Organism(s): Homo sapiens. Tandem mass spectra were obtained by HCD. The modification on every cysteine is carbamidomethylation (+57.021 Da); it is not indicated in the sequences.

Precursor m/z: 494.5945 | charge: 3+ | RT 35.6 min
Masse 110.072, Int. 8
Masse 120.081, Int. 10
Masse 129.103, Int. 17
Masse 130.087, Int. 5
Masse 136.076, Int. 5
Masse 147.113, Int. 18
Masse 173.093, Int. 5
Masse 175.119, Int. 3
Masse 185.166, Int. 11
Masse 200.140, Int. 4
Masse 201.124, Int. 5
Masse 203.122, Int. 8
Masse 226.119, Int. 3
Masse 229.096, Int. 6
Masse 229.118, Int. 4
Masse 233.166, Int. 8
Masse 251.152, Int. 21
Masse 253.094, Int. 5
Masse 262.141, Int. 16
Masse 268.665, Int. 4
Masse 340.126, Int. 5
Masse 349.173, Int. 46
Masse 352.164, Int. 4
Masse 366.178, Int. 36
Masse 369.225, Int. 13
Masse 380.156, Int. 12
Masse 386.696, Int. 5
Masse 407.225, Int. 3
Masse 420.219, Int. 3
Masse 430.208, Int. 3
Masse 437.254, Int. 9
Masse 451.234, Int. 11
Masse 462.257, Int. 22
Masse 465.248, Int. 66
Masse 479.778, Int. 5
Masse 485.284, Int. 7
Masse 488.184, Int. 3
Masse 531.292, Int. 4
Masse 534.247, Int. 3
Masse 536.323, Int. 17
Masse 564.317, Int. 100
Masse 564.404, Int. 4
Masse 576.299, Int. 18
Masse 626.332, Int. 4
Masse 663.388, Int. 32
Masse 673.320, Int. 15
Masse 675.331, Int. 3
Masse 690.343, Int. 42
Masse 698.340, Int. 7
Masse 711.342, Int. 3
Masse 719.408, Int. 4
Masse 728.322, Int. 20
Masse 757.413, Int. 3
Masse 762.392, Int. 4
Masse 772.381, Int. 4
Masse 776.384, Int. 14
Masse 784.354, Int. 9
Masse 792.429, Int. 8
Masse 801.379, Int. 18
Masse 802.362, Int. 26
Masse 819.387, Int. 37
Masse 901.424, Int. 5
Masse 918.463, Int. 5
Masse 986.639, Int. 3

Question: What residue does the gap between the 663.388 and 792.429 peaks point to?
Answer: That is a gap of 129.041, so it matches glutamate (E) (residue mass 129.043).

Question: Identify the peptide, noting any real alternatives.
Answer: LHDVVVENNLSDK - 99%

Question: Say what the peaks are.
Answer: 147.113 y(1); 262.141 y(2); 349.173 y(3); 462.257 y(4); 576.299 y(5); 690.343 y(6); 819.387 y(7); 918.463 y(8); 251.152 b(2); 366.178 b(3); 465.248 b(4); 564.317 b(5); 663.388 b(6); 792.429 b(7); 129.103 y(1)-H2O; 130.087 y(1)-NH3; 673.320 y(6)-NH3; 801.379 y(7)-H2O; 802.362 y(7)-NH3; 901.424 y(8)-NH3; 437.254 a(4); 536.323 a(5); 201.124 int LS; 229.096 int NN; 229.118 int VE; 253.094 int HD; 352.164 int HDV; 451.234 int HDVV; 110.072 immonium H

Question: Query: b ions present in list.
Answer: b2, b3, b4, b5, b6 and b7.

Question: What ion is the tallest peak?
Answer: m/z 564.317 is assigned as b(5), that is, the first 5 residues (LHDVV), charge 1+.

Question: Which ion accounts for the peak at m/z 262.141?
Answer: At m/z 262.141: y(2), corresponding to the last 2 residues (DK), charge 1+.

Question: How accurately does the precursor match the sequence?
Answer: The calculated m/z is 494.5913, so the error is +6.4 ppm.